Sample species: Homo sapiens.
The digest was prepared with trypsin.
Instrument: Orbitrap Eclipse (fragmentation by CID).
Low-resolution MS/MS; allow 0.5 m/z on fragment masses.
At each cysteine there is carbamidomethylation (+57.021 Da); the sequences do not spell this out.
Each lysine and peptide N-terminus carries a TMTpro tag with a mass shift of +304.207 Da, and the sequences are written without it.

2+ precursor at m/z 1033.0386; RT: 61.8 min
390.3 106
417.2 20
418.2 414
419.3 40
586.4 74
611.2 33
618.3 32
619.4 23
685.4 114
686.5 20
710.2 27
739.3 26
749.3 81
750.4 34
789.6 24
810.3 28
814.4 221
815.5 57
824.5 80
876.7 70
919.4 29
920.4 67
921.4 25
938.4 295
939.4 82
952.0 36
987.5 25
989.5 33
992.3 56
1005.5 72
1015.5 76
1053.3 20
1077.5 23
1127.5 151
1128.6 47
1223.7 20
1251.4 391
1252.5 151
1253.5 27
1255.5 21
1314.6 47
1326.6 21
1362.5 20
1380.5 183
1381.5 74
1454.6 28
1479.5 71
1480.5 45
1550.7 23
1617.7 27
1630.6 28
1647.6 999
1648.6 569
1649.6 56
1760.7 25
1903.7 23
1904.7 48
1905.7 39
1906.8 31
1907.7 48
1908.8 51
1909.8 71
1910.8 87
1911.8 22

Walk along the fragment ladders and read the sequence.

Neutral precursor mass: 2064.063 Da, from m/z 1033.0386 at charge 2+.

From a start of water plus a proton (19.018), the y ions read from the C-terminal end:
y? 611.2: +592.2 = a gap that fits C(+57.02) + K(+304.21) (order open)
y? 739.3: +128.1 = Q
y? 810.3: +71.0 = A
y? 938.4: +128.1 = Q
y? 1053.3: +114.9 = D
y? 1251.4: +198.1 = a gap that fits P + T, or V + V (order open)
y? 1380.5: +129.1 = E
y? 1479.5: +99.0 = V
y? 1550.7: +71.2 = A
y? 1647.6: +96.9 = P
Subtracting the last y ion from MH+: 417.5 = L/I with the terminal +304.21

b ladder, starting at 1.007 for a proton, read from the N-terminus:
b1 418.2: +417.2 = L/I with the terminal +304.21
b3 586.4: +168.2 = a gap that fits A + P (order open)
b4 685.4: +99.0 = V
b5 814.4: +129.0 = E
b? 1127.5: +313.1 = an unread stretch
b? 1255.5: +128.0 = Q
b? 1326.6: +71.1 = A
b? 1454.6: +128.0 = Q
b? 1617.7: +163.1 = Y
How far from the last b ion to MH+ minus water? 429.4 = an unread stretch

Combined: LPAVE(198.1 Da)DQAQY(429.4 Da). These steps give only the mass of each gap. Any L could be I.

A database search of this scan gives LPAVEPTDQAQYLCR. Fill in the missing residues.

198.1 = PT (calculated 198.100)
429.4 = LC[Carbamidomethyl]R (calculated 429.216)
Its calculated mass is 2064.063 Da, and the precursor gives 2064.063.

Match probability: 0.99
Fragment matches: 1647.6 = y14; 1648.6 = y14 isotope; 418.2 = b1; 1251.4 = y10; 938.4 = y7; 814.4 = b5; 1380.5 = y11; 1127.5 = b8; 1252.5 = y10 isotope; 685.4 = b4; 390.3 = a1; 939.4 = y7 isotope; 824.5 = y14 2+; 1381.5 = y11 isotope; 586.4 = b3; 1479.5 = y12; 920.4 = y7-H2O; 815.5 = b5 isotope; 1128.6 = b8 isotope; 1480.5 = y12 isotope; 419.3 = b1 isotope; 611.2 = y4; 1454.6 = b11; 1630.6 = y14-NH3; 810.3 = y6; 1617.7 = b12; 739.3 = y5; 1550.7 = y13; 1255.5 = b9; 1326.6 = b10; 1362.5 = y11-H2O; 686.5 = b4 isotope; 1053.3 = y8